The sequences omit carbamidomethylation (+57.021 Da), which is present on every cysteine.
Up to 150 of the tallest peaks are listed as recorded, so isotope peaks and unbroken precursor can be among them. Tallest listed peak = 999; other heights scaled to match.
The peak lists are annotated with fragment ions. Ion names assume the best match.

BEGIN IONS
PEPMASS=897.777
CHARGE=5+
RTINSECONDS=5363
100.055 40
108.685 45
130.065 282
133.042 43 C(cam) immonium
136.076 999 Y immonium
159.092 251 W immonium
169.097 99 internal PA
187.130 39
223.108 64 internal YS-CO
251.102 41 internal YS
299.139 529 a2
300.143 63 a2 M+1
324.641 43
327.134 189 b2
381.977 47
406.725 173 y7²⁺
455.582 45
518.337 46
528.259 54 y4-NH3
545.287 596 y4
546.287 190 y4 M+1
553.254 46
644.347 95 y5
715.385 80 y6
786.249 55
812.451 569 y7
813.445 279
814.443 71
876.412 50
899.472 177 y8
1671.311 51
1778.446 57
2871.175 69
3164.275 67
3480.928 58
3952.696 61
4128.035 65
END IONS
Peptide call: YYSYYCDEHFETPSGSYWDHIHCTQDGWSPAVPCLR as its M+1 isotope, 60%

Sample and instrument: The sample is from Homo sapiens. Experimental condition: material: cerebrospinal fluid; method: label-free nanoLC-MS/MS, Q Exactive DDA Top12. Fragmentation type: HCD.